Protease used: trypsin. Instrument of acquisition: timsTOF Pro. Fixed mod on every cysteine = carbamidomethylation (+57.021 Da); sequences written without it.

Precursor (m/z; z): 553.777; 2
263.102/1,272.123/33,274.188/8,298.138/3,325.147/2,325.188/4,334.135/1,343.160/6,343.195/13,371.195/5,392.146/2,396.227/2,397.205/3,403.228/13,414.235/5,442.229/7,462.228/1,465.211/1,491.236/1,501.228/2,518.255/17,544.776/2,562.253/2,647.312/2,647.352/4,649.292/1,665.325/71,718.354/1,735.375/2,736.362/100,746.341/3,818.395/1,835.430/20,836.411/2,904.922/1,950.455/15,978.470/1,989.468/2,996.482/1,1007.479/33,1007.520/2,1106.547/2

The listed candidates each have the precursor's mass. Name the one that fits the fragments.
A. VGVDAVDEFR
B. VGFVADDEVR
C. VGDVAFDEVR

C - VGDVAFDEVR.

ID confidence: 0.99
Interpreted peaks: 263.102 is int FD | 272.123 is b3 | 274.188 is y2 | 343.160 is int GDVA | 343.195 is a4 | 371.195 is b4 | 392.146 is int FDE | 403.228 is y3 | 414.235 is a5 | 442.229 is b5 | 501.228 is y4-17 | 518.255 is y4 | 544.776 is parent-18^2 | 647.312 is y5-18 | 665.325 is y5 | 718.354 is y6-18 | 736.362 is y6 | 818.395 is y7-17 | 835.430 is y7 | 950.455 is y8 | 989.468 is y9-18 | 1007.479 is y9 | 1106.547 is parent